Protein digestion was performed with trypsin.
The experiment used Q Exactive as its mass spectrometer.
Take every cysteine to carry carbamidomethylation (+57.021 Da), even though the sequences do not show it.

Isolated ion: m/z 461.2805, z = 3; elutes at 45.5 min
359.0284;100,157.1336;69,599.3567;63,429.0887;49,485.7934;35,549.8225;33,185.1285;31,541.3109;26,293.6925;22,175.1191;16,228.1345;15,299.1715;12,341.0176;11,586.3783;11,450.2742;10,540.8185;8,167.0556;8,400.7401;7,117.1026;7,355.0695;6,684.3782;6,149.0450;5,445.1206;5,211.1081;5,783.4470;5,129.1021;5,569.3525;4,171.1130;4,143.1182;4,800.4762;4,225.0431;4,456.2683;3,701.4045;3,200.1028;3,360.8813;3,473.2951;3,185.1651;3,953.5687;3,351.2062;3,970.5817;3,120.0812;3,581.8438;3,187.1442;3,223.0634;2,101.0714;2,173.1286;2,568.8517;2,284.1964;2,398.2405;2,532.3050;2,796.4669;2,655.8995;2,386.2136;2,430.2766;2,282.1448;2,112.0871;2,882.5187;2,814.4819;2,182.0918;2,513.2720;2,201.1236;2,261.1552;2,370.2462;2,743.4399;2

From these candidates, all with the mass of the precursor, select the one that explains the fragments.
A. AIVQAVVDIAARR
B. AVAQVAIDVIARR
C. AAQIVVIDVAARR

Candidate A, AIVQAVVDIAARR. Match counts for b and y ions: 16 for A, 3 for B and 6 for C.

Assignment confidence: 99%
Identified fragments: 101.0714 = Q immonium; 112.0871 = R-NH3 immonium; 143.1182 = internal-AV-CO; 157.1336 = a_2; 171.1130 = internal-AV; 175.1191 = y_1; 185.1285 = b_2; 200.1028 = internal-QA; 228.1345 = internal-VQ; 284.1964 = b_3; 293.6925 = y_5^2; 299.1715 = internal-VQA; 351.2062 = y_6^2; 398.2405 = internal-VQAV; 400.7401 = y_7^2; 450.2742 = y_8^2; 456.2683 = y_4-NH3; 473.2951 = y_4; 485.7934 = y_9^2; 540.8185 = y_10-H2O^2; 541.3109 = y_10-NH3^2; 549.8225 = y_10^2; 569.3525 = y_5-NH3; 586.3783 = y_5; 599.3567 = y_11^2; 655.8995 = y_12^2; 684.3782 = y_6-NH3; 701.4045 = y_6; 783.4470 = y_7-NH3; 800.4762 = y_7; 882.5187 = y_8-NH3; 970.5817 = y_9